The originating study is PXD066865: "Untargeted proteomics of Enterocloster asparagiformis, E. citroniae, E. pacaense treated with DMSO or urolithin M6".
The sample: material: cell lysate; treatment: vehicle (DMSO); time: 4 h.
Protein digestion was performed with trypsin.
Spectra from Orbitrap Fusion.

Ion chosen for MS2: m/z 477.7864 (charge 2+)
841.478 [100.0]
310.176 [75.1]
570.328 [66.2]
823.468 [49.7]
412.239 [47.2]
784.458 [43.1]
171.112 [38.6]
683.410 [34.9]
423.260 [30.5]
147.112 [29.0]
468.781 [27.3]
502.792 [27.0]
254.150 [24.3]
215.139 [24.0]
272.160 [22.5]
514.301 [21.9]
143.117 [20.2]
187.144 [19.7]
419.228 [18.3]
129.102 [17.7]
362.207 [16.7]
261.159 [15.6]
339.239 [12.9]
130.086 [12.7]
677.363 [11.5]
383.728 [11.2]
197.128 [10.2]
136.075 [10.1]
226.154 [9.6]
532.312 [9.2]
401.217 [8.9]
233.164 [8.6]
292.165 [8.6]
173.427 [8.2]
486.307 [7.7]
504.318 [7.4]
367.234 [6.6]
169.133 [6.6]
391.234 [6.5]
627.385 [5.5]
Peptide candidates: {"LGTLFIYK": "secure"}
Elemental formula: C48H75N9O11; Theoretical neutral mass: 953.5586 Da; Mass error: -0.4 ppm; Share of listed intensity explained: 89%; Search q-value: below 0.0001; Precursor neutral mass: 953.558 Da; Order not fixed by the main ion series: none
Fragment assignments:
- 129.102: y1-H2O
- 130.086: y1-NH3
- 136.075: Y immonium
- 143.117: a2
- 147.112: y1
- 171.112: b2
- 187.144: TL-CO internal
- 197.128: TL-H2O internal
- 215.139: TL internal
- 233.164: LF-CO internal
- 254.150: b3-H2O
- 261.159: LF internal
- 272.160: b3
- 292.165: y2-H2O
- 310.176: y2
- 362.207: TLF internal
- 367.234: b4-H2O
- 383.728: y6-H2O²⁺
- 412.239: y7-H2O²⁺
- 419.228: GTLF internal
- 423.260: y3
- 468.781: precursor-H2O²⁺
- 504.318: a5
- 514.301: b5-H2O
- 532.312: b5
- 570.328: y4
- 627.385: b6-H2O
- 683.410: y5
- 784.458: y6
- 823.468: y7-H2O
- 841.478: y7